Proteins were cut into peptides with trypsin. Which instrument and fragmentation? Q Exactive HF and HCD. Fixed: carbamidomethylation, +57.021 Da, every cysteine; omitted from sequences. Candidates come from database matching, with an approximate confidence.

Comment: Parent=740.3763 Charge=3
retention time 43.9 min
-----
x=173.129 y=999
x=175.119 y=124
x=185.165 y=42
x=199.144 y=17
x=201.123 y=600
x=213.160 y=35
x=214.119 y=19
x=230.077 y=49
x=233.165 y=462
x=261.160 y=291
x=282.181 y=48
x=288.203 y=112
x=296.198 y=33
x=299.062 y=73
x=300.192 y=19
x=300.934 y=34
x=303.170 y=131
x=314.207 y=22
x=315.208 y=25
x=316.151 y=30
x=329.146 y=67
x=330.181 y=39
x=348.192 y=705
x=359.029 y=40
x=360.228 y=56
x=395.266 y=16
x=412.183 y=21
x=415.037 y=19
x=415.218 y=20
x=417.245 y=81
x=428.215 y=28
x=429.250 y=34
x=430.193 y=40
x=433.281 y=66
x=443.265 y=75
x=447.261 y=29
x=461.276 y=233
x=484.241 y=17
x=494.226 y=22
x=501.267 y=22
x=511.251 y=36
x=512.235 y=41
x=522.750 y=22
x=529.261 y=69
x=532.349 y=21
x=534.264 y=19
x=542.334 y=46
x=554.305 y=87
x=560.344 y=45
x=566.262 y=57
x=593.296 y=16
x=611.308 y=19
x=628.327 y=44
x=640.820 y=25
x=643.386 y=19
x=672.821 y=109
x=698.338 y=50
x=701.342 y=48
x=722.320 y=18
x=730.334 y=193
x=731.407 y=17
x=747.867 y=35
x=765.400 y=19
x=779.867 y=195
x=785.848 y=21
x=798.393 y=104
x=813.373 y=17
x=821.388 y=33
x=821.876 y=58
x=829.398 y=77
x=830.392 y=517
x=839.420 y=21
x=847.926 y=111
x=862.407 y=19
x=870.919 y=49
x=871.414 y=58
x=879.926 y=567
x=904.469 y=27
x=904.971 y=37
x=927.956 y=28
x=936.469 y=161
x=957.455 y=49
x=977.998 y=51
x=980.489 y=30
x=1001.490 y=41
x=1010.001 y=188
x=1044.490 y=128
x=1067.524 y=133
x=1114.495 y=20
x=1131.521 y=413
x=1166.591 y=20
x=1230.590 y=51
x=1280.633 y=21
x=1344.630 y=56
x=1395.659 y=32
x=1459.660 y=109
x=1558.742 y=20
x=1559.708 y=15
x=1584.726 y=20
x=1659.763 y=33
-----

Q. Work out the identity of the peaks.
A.
a_2+ 173.129
b_3+ 348.192
b_2+ 201.123
y_15++ 879.926
y_14++ 830.392
internal IF-CO 233.165
y_9+ 1131.521
internal IF 261.160
b_4+ 461.276
y_13++ 779.867
y_12++ 730.334
y_17++ 1010.001
y_16++ 936.469
y_9-CH4SO+ 1067.524
y_8+ 1044.490
y_1+ 175.119
y_2+ 288.203
y_15-CH4SO++ 847.926
y_12+ 1459.660
y_11++ 672.821
y_14-CH4SO++ 798.393
y_4+ 554.305
y_3+ 417.245
y_6+ 829.398
b_4-H2O+ 443.265
internal VDN 329.146
a_4+ 433.281
y_14-NH3++ 821.876
y_15-NH3++ 871.414
y_9++ 566.262
y_11+ 1344.630
internal FIV 360.228
y_10+ 1230.590
y_17-CH4SO++ 977.998
y_12-CH4SO++ 698.338
y_15-H2O++ 870.919
internal DN 230.077
y_7+ 957.455
y_5+ 701.342
internal VTV-H2O 282.181
b_5-H2O+ 542.334
b_5+ 560.344
internal IV-CO 185.165
y_17-NH3++ 1001.490
internal TVDN 430.193
b_3-H2O+ 330.181
y_16-CH4SO++ isotope 904.971
internal IV 213.160
y_13-CH4SO++ 747.867
internal IVT-H2O 296.198
y_14+ 1659.763
y_14-H2O++ 821.388
y_12-CH4SO+ 1395.659
internal TVD 316.151
y_8-CH4SO+ 980.489
internal VDNV 428.215
y_16-NH3++ 927.956
y_16-CH4SO++ 904.469
y_11-CH4SO++ 640.820
y_8++ 522.750
internal IVT 314.207
a_5+ 532.349
y_11-CH4SO+ 1280.633
y_9-NH3+ 1114.495
y_10-CH4SO+ 1166.591
internal VTVD 415.218
y_6-CH4SO+ 765.400
internal VTV 300.192
y_9-CH4SO++ 534.264
internal NV 214.119
b_6-H2O+ 643.386

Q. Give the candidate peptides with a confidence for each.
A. SIFIVTVDNVSSQQM[+15.9949]HEIR - 0.99